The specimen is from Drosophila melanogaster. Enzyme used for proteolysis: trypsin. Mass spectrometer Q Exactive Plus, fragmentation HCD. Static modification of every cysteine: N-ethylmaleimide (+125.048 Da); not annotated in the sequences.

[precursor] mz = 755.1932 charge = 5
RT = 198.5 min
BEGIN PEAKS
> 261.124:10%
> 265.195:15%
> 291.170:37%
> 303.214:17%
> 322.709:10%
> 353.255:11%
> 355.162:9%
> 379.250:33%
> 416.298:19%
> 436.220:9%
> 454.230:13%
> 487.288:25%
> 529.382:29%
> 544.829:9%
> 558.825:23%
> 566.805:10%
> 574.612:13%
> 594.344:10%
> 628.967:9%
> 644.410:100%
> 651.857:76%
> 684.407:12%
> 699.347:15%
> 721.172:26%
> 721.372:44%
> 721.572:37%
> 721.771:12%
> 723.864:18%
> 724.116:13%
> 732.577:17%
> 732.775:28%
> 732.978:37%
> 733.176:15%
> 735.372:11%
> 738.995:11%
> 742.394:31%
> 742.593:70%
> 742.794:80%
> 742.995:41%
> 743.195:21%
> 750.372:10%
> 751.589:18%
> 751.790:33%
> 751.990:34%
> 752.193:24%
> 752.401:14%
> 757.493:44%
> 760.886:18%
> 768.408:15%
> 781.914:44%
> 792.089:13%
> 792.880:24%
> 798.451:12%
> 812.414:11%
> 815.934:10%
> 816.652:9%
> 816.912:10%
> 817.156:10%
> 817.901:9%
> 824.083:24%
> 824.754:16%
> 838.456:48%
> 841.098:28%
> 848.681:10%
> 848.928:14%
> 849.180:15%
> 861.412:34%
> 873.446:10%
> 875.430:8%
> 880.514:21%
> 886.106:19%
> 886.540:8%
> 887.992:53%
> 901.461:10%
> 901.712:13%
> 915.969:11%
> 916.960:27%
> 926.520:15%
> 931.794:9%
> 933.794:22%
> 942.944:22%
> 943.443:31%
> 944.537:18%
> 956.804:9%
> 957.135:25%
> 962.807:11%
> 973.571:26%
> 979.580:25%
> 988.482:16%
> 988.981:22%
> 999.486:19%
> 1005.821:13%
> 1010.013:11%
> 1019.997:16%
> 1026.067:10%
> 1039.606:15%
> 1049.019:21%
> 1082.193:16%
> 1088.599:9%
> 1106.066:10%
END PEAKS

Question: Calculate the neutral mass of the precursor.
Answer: Neutral mass: 3770.930 Da; formula: (m/z − 1.00728) × 5.

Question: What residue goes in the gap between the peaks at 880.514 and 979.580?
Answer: Taking the difference yields 99.066, in agreement with valine (V), residue mass 99.068.

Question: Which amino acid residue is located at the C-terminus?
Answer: Arginine (R).

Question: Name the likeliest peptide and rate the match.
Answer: {"LGPLKLEEVHADPYIVIYHDAM(+15.99)YDSEIDLIKR": "very high"}

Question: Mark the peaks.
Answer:
* 261.124 = internal PY
* 265.195 = y4++
* 303.214 = y2
* 322.709 = y5++
* 379.250 = y6++
* 416.298 = y3
* 487.288 = y8++
* 529.382 = y4
* 558.825 = b10++
* 574.612 = y14+++
* 594.344 = b11++
* 628.967 = y15+++
* 644.410 = y5
* 651.857 = b12++
* 721.172 = y30^5
* 721.372 = y30^5 isotope
* 721.572 = y30^5 2nd isotope
* 721.771 = y30^5 3rd isotope
* 732.577 = y31^5
* 732.775 = y31^5 isotope
* 732.978 = y31^5 2nd isotope
* 733.176 = y31^5 3rd isotope
* 735.372 = y12++
* 742.394 = p-CH4SO^5
* 742.593 = p-CH4SO^5 isotope
* 742.794 = p-CH4SO^5 2nd isotope
* 742.995 = p-CH4SO^5 3rd isotope
* 751.589 = p-H2O^5
* 751.790 = p-NH3^5
* 751.990 = p-NH3^5 isotope
* 752.193 = p-NH3^5 2nd isotope
* 757.493 = y6
* 760.886 = y13-CH4SO++
* 768.408 = b20+++
* 781.914 = b14++
* 792.089 = b21+++
* 792.880 = y13++
* 824.083 = y20+++
* 838.456 = b15++
* 841.098 = b22+++
* 861.412 = y14++
* 880.514 = b8
* 886.106 = y22+++
* 886.540 = y7
* 887.992 = b16++
* 931.794 = y23+++
* 933.794 = b24+++
* 942.944 = y15++
* 943.443 = y15++ isotope
* 944.537 = b17++
* 962.807 = b25+++
* 973.571 = y8
* 979.580 = b9
* 999.486 = y16++
* 1005.821 = b26+++
* 1026.067 = b18++
* 1049.019 = y17++
* 1088.599 = y9